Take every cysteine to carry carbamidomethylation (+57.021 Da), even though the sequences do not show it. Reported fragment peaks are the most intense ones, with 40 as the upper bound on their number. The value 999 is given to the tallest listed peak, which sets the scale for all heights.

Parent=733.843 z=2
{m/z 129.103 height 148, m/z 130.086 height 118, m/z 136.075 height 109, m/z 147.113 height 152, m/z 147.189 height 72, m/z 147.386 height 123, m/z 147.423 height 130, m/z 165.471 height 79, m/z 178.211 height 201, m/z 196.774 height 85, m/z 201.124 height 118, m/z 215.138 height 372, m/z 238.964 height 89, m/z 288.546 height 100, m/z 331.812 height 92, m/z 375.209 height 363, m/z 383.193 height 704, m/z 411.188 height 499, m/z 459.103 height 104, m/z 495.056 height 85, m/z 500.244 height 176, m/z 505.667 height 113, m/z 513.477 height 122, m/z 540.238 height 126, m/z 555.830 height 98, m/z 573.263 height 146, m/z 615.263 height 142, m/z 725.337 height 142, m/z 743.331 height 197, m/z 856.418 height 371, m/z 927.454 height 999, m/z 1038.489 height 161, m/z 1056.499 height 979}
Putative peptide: [-17.0265]-QADIEALQDHSEK
Confidence: near certain, 99%
Lower-ranked matches: -
PTMs: cyclisation to pyroglutamate on the N-terminus
Theoretical neutral mass: 1465.6685 Da
Share of listed intensity explained: 62%
Backbone bonds with an ion: 6 of 12
Organism: Trichoplusia ni
Peak identities: 129.103 y1-18 | 130.086 y1-17 | 147.113 y1 | 383.193 a4 | 411.188 b4 | 500.244 y4 | 725.337 precursor-17^2 | 743.331 y6 | 856.418 y7 | 927.454 y8 | 1038.489 y9-18 | 1056.499 y9

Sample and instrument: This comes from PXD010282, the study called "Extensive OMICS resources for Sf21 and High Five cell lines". Species listed for the study: Spodoptera frugiperda and Trichoplusia ni. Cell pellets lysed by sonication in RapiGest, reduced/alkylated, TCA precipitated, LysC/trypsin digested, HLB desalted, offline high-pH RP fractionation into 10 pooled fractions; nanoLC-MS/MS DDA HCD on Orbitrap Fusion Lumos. Recorded for this sample: strain: High Five; material: cells; extract: tryptic peptides, high pH reversed-phase prefractionated; method: MaxQuant Andromeda peak list, HCD FTMS. The protease here was trypsin. Charge deconvolution was applied to those fragments whose charge was readable.